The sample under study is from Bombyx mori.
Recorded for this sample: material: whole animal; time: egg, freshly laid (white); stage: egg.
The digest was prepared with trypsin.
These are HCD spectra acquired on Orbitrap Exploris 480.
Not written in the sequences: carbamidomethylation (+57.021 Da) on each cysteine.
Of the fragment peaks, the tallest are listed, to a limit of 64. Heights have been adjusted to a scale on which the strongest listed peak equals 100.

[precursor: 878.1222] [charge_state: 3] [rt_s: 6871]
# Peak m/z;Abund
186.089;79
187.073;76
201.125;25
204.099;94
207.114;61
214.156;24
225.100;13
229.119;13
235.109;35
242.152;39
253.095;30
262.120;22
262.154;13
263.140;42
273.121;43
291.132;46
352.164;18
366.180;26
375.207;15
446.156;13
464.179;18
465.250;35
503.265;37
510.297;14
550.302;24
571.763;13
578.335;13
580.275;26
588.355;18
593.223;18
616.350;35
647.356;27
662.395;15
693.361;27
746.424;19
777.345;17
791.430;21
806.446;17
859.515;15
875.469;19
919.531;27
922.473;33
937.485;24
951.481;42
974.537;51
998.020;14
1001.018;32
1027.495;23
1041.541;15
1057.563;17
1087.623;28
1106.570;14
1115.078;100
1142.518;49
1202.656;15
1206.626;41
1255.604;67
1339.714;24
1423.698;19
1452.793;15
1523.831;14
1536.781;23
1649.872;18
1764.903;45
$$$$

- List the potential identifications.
  FSNDEIALHDLPAIIDHVLDISGQ, probability 0.99

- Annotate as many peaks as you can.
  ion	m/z
b(20)²⁺	1115.078
y(2)	204.099
y(2)-H2O	186.089
y(2)-NH3	187.073
b(11)	1255.604
a(2)	207.114
b(10)	1142.518
y(3)	291.132
b(16)	1764.903
y(3)-H2O	273.121
b(17)²⁺	951.481
b(22)-NH3²⁺	1206.626
IDHV internal	465.250
b(2)	235.109
b(18)²⁺	1001.018
HD internal	253.095
PAIIDH internal	647.356
LHD internal	366.180
IS internal	201.125
b(14)	1536.781
b(9)	1027.495
b(13)	1423.698
b(5)	593.223
b(4)	464.179
DHV internal	352.164
b(15)	1649.872
b(7)	777.345
b(19)²⁺	1057.563
PAIID internal	510.297
b(20)-NH3²⁺	1106.570
HD-CO internal	225.100
DL internal	229.119
SNDE internal	446.156
b(10)²⁺	571.763